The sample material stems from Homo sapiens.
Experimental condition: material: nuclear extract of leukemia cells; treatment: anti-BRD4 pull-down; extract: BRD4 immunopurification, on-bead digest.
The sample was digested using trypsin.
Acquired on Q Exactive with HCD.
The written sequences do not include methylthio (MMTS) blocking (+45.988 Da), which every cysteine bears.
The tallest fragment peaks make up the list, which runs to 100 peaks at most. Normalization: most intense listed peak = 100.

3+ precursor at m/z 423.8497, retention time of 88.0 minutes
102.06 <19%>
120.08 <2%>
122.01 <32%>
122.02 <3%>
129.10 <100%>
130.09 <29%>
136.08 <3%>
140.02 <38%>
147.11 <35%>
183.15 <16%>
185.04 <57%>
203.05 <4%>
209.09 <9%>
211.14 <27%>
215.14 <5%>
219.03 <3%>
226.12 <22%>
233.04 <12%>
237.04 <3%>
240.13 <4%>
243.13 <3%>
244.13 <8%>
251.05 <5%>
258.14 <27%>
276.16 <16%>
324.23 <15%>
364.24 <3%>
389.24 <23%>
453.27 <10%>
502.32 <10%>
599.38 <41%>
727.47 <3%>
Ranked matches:
1. ECCDKPLLEK, 0.99
Chemical formula: C51H88N12O17S4; Mass error: -0.0 ppm; Matched intensity: 57%; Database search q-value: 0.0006; From protein: Albumin (ALB, P02769); Location: 300-309; Species: Bos taurus; Order taken from the database: E1-D4
Explained peaks: 102.06 is a1, 129.10 is y1-H2O, 130.09 is y1-NH3, 147.11 is y1, 251.05 is a2, 258.14 is y2-H2O, 276.16 is y2, 324.23 is int. PLL, 364.24 is y6²⁺, 389.24 is y3, 453.27 is int. PLLE, 502.32 is y4, 599.38 is y5, 727.47 is y6